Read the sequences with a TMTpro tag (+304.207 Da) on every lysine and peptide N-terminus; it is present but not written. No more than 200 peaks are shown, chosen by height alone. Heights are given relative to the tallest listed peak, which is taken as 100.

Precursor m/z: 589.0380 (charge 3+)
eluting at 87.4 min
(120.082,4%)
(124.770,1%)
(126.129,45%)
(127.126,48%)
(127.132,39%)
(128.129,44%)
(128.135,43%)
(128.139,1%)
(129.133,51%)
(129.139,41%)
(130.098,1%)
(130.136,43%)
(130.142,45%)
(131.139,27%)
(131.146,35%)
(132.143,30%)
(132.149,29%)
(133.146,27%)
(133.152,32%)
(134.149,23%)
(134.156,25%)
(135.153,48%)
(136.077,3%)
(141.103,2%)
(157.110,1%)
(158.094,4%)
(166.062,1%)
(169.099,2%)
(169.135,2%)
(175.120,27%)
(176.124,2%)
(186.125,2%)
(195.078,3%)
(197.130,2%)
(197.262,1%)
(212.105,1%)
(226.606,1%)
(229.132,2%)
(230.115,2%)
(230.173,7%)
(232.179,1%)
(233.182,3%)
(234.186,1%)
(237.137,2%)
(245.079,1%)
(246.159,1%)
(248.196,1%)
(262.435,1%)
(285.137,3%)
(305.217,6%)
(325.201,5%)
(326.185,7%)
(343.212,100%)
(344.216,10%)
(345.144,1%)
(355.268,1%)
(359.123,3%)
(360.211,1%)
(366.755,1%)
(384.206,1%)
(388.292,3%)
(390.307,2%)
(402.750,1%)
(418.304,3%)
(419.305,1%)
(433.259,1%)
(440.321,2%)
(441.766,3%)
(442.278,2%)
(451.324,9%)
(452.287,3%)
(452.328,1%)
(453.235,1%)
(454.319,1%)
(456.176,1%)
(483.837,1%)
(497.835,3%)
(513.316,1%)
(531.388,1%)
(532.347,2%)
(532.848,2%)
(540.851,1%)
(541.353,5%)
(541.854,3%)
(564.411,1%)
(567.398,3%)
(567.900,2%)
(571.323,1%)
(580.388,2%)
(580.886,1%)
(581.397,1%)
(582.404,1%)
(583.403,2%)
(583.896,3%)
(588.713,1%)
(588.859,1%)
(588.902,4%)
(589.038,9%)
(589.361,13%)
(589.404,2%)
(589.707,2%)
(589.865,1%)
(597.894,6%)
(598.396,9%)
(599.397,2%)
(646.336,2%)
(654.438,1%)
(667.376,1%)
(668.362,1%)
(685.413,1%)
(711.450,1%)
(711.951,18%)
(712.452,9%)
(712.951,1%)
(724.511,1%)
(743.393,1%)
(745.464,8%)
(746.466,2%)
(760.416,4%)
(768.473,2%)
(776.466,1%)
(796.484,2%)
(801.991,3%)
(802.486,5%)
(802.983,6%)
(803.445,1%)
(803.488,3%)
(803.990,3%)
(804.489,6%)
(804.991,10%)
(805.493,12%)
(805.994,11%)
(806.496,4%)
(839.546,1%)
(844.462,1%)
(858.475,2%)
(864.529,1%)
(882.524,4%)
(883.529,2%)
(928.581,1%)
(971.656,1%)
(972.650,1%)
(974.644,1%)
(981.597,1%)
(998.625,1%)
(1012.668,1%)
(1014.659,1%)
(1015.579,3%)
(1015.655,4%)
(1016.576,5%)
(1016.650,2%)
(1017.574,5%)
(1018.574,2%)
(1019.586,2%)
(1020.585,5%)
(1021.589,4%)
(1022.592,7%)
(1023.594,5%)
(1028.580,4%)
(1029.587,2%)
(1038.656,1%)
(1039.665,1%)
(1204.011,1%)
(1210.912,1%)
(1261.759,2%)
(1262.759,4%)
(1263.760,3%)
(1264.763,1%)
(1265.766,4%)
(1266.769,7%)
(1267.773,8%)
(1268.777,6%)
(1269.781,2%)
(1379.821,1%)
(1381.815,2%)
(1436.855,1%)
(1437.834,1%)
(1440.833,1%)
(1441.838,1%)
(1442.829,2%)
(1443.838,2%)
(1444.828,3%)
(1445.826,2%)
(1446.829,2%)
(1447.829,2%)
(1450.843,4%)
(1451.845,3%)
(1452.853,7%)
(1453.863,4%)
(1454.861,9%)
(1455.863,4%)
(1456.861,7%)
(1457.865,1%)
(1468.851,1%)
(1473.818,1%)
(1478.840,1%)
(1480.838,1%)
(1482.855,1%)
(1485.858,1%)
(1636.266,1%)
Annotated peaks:
y1: 175.120
y2: 246.159
y3: 343.212
y5: 571.323
y8: 858.475
y10: 1028.580
b3++: 454.319
b4++: 497.835
b5++: 541.353
b6++: 597.894
b7++: 654.438
b8++: 711.951
y1-H2O: 157.110
y1-NH3: 158.094
y2-NH3: 229.132
y3-H2O: 325.201
y3-NH3: 326.185
b5-H2O++: 532.347
prec+++: 589.038
intact tag: 305.217
tag reporter: 126.129
tag reporter: 127.126
tag reporter: 127.132
tag reporter: 128.129
tag reporter: 128.135
tag reporter: 128.139
tag reporter: 129.133
tag reporter: 129.139
tag reporter: 130.136
tag reporter: 130.142
tag reporter: 131.139
tag reporter: 131.146
tag reporter: 132.143
tag reporter: 132.149
tag reporter: 133.146
tag reporter: 133.152
tag reporter: 134.149
tag reporter: 134.156
tag reporter: 135.153
y1 isotope: 176.124
y3 isotope: 344.216
b5-H2O++ isotope: 532.848
b5++ isotope: 541.854
b6++ isotope: 598.396
b8++ isotope: 712.452
b8++ 2nd isotope: 712.951
y10 isotope: 1029.587
Best match: KGLSSILDPAR - 99%
Share of listed intensity explained: 70% | Cleavages seen: 9 of 10 | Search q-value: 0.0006 | Organism: Mus musculus | Order taken from the database: G2-L3

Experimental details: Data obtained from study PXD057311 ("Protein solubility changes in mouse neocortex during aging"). Biological source: Mus musculus. Recorded for this sample: run type: fraction series; material: neocortex; fraction: basic pH fraction 30. The proteins had been digested by trypsin. Data were collected with HCD fragmentation on Orbitrap Exploris 480.